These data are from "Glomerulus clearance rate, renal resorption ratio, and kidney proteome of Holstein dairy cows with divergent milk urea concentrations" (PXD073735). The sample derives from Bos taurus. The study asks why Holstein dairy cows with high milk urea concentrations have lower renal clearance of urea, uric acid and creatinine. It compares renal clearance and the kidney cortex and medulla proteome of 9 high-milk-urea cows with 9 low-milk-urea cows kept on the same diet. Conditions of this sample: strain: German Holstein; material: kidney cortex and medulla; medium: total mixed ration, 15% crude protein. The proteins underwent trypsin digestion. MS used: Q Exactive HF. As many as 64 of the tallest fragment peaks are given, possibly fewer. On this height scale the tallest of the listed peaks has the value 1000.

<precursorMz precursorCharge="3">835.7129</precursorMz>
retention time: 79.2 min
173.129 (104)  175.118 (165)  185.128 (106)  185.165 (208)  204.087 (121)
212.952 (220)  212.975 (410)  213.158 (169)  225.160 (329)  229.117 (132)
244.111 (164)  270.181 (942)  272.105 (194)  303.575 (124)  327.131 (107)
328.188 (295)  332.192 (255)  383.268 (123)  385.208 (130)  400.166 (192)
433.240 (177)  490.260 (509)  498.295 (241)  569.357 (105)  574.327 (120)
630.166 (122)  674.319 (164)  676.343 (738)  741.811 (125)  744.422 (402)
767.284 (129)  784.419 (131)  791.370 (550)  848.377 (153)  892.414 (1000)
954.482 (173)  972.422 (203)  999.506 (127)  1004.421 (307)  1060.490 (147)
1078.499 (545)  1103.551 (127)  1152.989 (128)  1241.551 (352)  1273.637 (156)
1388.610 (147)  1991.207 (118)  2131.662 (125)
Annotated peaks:
332.19 y3
433.24 y4
490.26 y5
676.34 y6
791.37 y7
892.41 y8
1078.50 y9
1241.55 y10
1388.61 y11
1004.42 y16(2+)
270.18 b3
383.27 b4
498.30 b5
954.48 b9
1060.49 y9-H2O
972.42 y16-CH4SO(2+)
185.17 internal IV-CO
213.16 internal IV
229.12 internal LD
244.11 internal PC[Propionamide]-CO
272.11 internal PC[Propionamide]
328.19 internal VLD
400.17 internal PC[Propionamide]Q
767.28 internal PC[Propionamide]QGYM[Oxidation]
Best candidate: GIVLDPC[Propionamide]QGYM[Oxidation]YWTDWGTNAK (almost certain)
Modified residues: propionamide on C7 and oxidation on M11; Calculated mass: 2504.1141 Da; Mass error: +1.1 ppm; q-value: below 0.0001; From protein: Low-density lipoprotein receptor-related protein 2 (LRP2, F1N6H1); Position in protein: 2507-2527; Protein's organism: Bos taurus; Observed mass: 2504.117 Da